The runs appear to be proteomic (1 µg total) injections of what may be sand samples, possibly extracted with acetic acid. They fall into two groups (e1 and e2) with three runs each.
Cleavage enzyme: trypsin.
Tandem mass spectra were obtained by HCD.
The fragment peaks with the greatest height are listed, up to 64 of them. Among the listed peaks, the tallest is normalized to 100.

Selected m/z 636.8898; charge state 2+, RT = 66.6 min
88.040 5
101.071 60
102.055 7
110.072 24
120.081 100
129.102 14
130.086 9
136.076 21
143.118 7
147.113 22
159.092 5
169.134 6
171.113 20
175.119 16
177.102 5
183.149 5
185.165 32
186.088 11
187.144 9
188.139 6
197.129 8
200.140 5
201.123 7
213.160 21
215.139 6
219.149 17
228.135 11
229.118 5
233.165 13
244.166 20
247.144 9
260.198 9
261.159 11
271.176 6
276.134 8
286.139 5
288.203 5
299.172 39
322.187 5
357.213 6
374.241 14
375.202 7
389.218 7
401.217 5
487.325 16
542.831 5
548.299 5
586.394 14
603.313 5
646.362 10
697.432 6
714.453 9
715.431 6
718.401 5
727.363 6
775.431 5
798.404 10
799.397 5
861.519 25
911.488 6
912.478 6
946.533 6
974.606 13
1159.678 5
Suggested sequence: LGQLFQVLNIK
ID confidence: confident, 99%
Modified residues: none
Elemental formula: C60H101N15O15
Theoretical neutral mass: 1271.7602 Da
Cleavages seen: 10 of 10
What each peak is: 120.081 F immonium | 101.071 Q immonium | 299.172 b3 | 185.165 int(VL-CO) | 861.519 y7 | 147.113 y1 | 213.160 int(VL) | 171.113 b2 | 487.325 y4 | 374.241 y3 | 129.102 y1-H2O | 586.394 y5 | 233.165 int(LF-CO) | 974.606 y8 | 261.159 int(LF) | 228.135 int(QV) | 186.088 int(GQ) | 714.453 y6 | 260.198 y2 | 130.086 y1-NH3 | 276.134 int(FQ) | 143.118 a2 | 389.218 int(QLF) | 697.432 y6-NH3 | 271.176 a3 | 357.213 y3-NH3 | 1159.678 y10 | 200.140 int(QV-CO)
Looks chimeric with: FVQPTAGFDNVAVFHLAGNPFHR (4+, m/z 636.08): 175.119 y1 | 247.144 b2 | 375.202 b3 | 727.363 y6 | 798.404 y7 | 911.488 y8